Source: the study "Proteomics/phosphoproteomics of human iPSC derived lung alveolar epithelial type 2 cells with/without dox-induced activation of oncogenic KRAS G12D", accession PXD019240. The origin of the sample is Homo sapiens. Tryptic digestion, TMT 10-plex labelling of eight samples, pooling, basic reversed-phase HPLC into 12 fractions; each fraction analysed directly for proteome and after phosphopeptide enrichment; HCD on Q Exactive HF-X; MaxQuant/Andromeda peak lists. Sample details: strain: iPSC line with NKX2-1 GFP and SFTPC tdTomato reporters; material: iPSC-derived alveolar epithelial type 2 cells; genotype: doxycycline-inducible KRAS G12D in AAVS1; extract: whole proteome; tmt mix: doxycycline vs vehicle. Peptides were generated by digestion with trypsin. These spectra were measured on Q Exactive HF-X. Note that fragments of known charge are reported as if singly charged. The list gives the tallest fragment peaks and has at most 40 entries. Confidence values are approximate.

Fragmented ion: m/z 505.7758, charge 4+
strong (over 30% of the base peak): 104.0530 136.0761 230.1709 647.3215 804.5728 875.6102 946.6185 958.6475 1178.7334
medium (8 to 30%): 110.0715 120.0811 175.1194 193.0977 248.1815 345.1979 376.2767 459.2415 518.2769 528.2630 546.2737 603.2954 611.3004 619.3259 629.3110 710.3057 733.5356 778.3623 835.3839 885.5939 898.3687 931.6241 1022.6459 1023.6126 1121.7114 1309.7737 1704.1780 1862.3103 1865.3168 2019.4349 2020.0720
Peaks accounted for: 104.0530 = M immonium | 136.0761 = Y immonium | 230.1709 = tag ion | 345.1979 = b1 | 376.2767 = y1 | 459.2415 = b2 | 518.2769 = a3 | 528.2630 = b3-H2O | 546.2737 = b3 | 619.3259 = a4 | 629.3110 = b4-H2O | 647.3215 = b4 | 733.5356 = y2 | 778.3623 = b5 | 804.5728 = y3 | 835.3839 = b6 | 875.6102 = y4 | 958.6475 = y5-CH4SO | 1022.6459 = y5 | 1121.7114 = y6-CH4SO | 1178.7334 = y7-CH4SO | 1309.7737 = y8-CH4SO
Likeliest peptide: (tmt)-DNSTMGYM(ox)AAK(tmt)K(tmt)
Estimated confidence: 99%
Formula: C78[13C]12H149N18[15N]3O26S2
Intensity explained: 74%
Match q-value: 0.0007
Species: Homo sapiens
Precursor neutral mass: 2019.074 Da
Stretches of unproven order: none